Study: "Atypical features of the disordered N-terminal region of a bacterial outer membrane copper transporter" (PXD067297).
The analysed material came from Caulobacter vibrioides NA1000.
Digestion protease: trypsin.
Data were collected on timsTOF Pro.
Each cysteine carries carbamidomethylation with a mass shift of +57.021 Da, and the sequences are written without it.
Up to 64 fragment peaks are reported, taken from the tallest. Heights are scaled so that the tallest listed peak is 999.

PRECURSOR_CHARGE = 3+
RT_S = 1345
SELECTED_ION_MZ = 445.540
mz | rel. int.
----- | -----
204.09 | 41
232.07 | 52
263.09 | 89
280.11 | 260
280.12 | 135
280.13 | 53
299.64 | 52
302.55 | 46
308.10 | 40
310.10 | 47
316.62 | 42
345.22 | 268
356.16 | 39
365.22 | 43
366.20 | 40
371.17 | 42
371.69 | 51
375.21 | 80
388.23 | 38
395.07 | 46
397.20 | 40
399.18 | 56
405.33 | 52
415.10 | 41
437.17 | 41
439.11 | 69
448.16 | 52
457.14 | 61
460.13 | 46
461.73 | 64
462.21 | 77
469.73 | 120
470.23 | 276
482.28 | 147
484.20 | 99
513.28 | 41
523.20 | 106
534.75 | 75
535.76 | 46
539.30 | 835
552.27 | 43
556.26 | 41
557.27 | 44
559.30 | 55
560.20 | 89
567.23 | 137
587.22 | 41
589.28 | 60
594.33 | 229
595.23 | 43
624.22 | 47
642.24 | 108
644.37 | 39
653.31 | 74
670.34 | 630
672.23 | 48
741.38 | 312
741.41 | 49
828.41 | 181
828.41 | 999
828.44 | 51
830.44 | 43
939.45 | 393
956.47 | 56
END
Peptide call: ACFQSAMGHVAR
P(correct): 0.99
Modified residues: only the fixed ones; Elemental formula: C55H87N19O16S2; Monoisotopic mass: 1333.6020 Da; Intensity explained: 57%; Bond coverage: 8 of 11; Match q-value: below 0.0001; Source protein: Organic hydroperoxide resistance protein (CCNA_00963, A0A0H3C6V9); Protein positions: 55-66; Protein's organism: Caulobacter vibrioides; Neutral mass: 1333.598 Da; Termini: one end was not made by the enzyme; Order not fixed by the main ion series: A1-C2, V10-R12
Interpreted peaks:
mz,ion
828.41,y8
539.30,y5
670.34,y6
939.45,y9-NH3
741.38,y7
470.23,y9-NH3++
345.22,y3
482.28,y4
469.73,y9-H2O++
523.20,internal CFQS
653.31,y6-NH3
956.47,y9
232.07,b2
552.27,y10++
308.10,internal CF